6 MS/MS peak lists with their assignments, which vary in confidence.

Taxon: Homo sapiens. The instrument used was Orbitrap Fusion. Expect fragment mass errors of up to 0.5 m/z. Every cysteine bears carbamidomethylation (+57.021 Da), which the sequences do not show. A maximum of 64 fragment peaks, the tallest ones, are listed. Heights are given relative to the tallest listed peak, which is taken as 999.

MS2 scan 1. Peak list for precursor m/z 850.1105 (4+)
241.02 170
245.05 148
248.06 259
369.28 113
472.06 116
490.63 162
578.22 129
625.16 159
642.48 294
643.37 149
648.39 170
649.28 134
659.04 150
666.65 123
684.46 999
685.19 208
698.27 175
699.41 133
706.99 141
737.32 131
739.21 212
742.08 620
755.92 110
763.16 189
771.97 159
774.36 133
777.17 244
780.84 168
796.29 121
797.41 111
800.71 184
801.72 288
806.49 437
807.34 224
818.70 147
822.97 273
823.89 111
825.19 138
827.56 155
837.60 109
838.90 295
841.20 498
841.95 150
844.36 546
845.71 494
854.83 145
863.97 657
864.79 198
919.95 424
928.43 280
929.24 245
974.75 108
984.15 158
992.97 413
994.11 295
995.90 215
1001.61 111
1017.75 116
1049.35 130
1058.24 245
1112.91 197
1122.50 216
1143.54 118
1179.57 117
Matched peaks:
- y12^2, 684.46
- y15^2, 863.97
- y13^2, 742.08
- precursor-H2O^4, 845.71
- y14^2, 806.49
- y17^2, 992.97
- y16^2, 928.43
- b2-H2O, 248.06
- b12^2, 771.97
- y21^3, 825.19
- y5, 737.32
- b6, 796.29
- y20^2, 1179.57
- y5^2, 369.28
Best hit: EK(+8)EK(+8)EK(+8)EDDEEEEDEDASGGDQDQEER(+10)R(+10)
Chance of being right: 99%
Modifications: a heavy SILAC label on K2, a heavy SILAC label on K4, a heavy SILAC label on K6, a heavy SILAC label on R27 and a heavy SILAC label on R28
Mass error: -1.0 ppm
Intensity explained: 34%
Protein: Double-strand-break repair protein rad21 homolog (RAD21, O60216)

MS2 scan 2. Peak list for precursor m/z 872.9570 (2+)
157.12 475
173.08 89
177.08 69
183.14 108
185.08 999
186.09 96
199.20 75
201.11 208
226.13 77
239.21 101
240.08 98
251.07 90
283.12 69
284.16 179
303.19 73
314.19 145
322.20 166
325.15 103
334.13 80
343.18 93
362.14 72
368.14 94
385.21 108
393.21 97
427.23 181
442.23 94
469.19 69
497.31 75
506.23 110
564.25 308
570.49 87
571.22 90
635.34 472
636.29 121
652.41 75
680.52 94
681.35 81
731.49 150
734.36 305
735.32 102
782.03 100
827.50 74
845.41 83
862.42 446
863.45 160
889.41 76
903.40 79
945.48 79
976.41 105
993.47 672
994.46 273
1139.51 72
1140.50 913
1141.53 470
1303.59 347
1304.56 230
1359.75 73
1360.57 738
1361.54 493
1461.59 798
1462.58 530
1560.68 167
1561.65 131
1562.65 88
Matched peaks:
- y1 or b2, 185.08
- y9, 1140.50
- y12, 1461.59
- y11, 1360.57
- y8, 993.47
- y12 isotope, 1462.58
- y11 isotope, 1361.54
- a2, 157.12
- y5, 635.34
- y9 isotope, 1141.53
- y7, 862.42
- y10, 1303.59
- y4, 564.25
- y6, 734.36
- y10 isotope, 1304.56
- y3, 427.23
- b3, 284.16
- y13 or b14, 1560.68
- y7 isotope, 863.45
- y12^2, 731.49
- y2, 314.19
- y5 isotope, 636.29
- b4, 385.21
- y8-NH3, 976.41
- y6 isotope, 735.32
- b4-NH3, 368.14
- b5, 442.23
- y9^2, 571.22
- y7-NH3, 845.41
- y8^2, 497.31
- y10^2, 652.41
Best hit: ALVTGYFMQVAHLER(+10)
Chance of being right: 99%
Modifications: a heavy SILAC label on R15
Mass error: -0.6 ppm
Intensity explained: 76%
Protein: ATP-dependent RNA helicase DHX15 (DHX15, O43143)

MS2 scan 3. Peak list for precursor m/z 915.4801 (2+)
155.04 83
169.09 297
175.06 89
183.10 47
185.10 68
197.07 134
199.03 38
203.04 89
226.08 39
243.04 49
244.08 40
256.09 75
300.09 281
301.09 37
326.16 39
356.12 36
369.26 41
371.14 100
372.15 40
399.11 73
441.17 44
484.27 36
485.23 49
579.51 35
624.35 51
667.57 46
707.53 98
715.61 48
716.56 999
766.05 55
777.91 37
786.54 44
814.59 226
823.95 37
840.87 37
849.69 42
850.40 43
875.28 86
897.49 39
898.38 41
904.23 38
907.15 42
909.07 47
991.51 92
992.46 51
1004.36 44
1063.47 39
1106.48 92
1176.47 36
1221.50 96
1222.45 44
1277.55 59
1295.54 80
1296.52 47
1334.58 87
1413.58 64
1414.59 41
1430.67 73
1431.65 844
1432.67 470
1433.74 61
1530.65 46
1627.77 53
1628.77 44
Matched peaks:
- y13^2, 716.56
- y13, 1431.65
- y13 isotope, 1432.67
- b3, 300.09
- y15^2, 814.59
- a4, 371.14
- y13-H2O^2, 707.53
- y11, 1221.50
- y9, 991.51
- y10, 1106.48
- b2, 203.04
- a2, 175.06
- y12, 1334.58
- y1, 155.04
- y2, 256.09
- b4, 399.11
- b2-H2O, 185.10
- y13-H2O, 1413.58
- y14^2, 766.05
- y15, 1627.77
- y9 isotope, 992.46
- y6, 624.35
- y14, 1530.65
- y15 isotope, 1628.77
- y11 isotope, 1222.45
- a9, 898.38
- y3, 369.26
Best hit: MAPVPLDDSNR(+10)PASLTK(+8)
Chance of being right: 99%
Modifications: a heavy SILAC label on R11 and a heavy SILAC label on K17
Mass error: -0.8 ppm
Intensity explained: 68%
Protein: Bcl-2-associated transcription factor 1 (BCLAF1, Q9NYF8)

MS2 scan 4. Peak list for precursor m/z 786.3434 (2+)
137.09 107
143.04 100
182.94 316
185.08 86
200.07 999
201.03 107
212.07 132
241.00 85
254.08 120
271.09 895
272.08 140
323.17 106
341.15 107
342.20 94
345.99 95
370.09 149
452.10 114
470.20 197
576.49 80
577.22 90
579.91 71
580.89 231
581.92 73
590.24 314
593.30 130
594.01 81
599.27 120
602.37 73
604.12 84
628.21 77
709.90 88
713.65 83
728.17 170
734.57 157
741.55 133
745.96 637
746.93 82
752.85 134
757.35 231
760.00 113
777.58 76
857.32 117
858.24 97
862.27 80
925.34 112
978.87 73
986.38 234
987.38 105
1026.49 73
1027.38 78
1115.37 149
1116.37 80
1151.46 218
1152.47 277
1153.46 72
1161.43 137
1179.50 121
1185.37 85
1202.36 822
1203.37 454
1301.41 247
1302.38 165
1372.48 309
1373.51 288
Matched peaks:
- b2, 200.07
- b3, 271.09
- y10, 1202.36
- y10 isotope, 1203.37
- b2-NH3, 182.94
- y12, 1372.48
- y12 isotope, 1373.51
- y11, 1301.41
- y8, 986.38
- y4, 470.20
- y6, 728.17
- y11 isotope, 1302.38
- b4, 370.09
- y9, 1115.37
- y2, 212.07
- b3-NH3, 254.08
- y5, 599.27
- y7, 857.32
- y4-H2O, 452.10
- y1-H2O, 137.09
- y3, 341.15
- y3-H2O, 323.17
- y8 isotope, 987.38
- y10-NH3, 1185.37
- y9 isotope, 1116.37
Best hit: AQAVSEEEEEEEGK(+8)
Chance of being right: 99%
Modifications: a heavy SILAC label on K14
Mass error: -0.2 ppm
Intensity explained: 56%
Protein: ATP-dependent RNA helicase DDX24 (DDX24, Q9GZR7)

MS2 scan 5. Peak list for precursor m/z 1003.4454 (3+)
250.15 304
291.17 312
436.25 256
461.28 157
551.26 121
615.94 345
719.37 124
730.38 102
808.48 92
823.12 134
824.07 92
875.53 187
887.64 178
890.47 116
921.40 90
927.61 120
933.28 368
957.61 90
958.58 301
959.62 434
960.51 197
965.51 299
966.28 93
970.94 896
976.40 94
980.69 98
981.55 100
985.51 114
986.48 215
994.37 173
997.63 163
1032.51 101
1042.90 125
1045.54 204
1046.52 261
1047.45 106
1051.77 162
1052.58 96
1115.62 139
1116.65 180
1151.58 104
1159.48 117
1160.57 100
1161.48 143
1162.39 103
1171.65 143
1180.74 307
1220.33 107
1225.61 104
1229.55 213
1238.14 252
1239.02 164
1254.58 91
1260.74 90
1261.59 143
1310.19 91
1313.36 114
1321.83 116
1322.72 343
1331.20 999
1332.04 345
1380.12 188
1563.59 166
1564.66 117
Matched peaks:
- y23-H3PO4^2, 1331.20
- precursor-H3PO4^3, 970.94
- y24-H3PO4^3, 933.28
- y2, 291.17
- y21-H3PO4^2, 1180.74
- b2, 250.15
- b3, 436.25
- y22-H3PO4^2, 1238.14
- y21^2, 1229.55
- y23^2, 1380.12
- b15^2, 875.53
- y14-H3PO4, 1563.59
- precursor-H2O^3, 997.63
- y4, 461.28
- y10-H3PO4, 1161.48
- y6, 719.37
- b4, 551.26
- y14-H3PO4 isotope, 1564.66
- y15-H2O^2, 890.47
- b21-H3PO4^2, 1225.61
- y10-H3PO4 isotope, 1162.39
- y9-H3PO4, 1032.51
- b6, 808.48
- b22^2, 1310.19
Best hit: IK(+8)WDEQTSNTK(+8)GDDDEES(ph)DEEAVK(+8)K(+8)
Chance of being right: 80%
Also possible: IK(+8)WDEQTS(ph)NTK(+8)GDDDEESDEEAVK(+8)K(+8) - 10%
The doubt is over which residue is modified.
Protein: U4/U6 small nuclear ribonucleoprotein Prp3 (PRPF3, O43395)

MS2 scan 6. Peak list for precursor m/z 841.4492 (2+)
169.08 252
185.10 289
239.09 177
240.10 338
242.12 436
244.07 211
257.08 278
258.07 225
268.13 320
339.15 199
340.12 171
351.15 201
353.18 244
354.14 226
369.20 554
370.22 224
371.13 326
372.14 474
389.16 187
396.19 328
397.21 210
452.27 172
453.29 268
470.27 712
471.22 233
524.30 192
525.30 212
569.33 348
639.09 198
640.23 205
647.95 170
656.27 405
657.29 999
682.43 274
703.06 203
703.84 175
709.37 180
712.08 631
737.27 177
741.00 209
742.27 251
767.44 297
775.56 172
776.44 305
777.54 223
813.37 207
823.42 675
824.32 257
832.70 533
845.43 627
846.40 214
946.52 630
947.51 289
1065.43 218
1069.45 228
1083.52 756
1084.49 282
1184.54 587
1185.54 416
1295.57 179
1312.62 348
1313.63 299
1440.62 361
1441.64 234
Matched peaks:
- y11^2 or b11^2, 657.29
- y9, 1083.52
- y4, 470.27
- y8, 946.52
- y7, 845.43
- y10, 1184.54
- y3, 369.20
- precursor-H2O^2, 832.70
- b2, 242.12
- y10 isotope, 1185.54
- y12, 1440.62
- y5, 569.33
- y11, 1312.62
- y1, 185.10
- y8 isotope, 947.51
- y9 isotope, 1084.49
- y6, 682.43
- y4-NH3, 453.29
- b3-NH3, 353.18
- y12 isotope, 1441.64
- y4 isotope, 471.22
- b3, 370.22
- y7 isotope, 846.40
- y3-H2O, 351.15
- b11-H2O or y11-NH3, 1295.57
- y4-H2O, 452.27
- y11-H2O^2, 647.95
Best hit: IQQQTHTYIVTPSR(+10)
Chance of being right: 99%
Modifications: a heavy SILAC label on R14
Mass error: +0.9 ppm
Intensity explained: 52%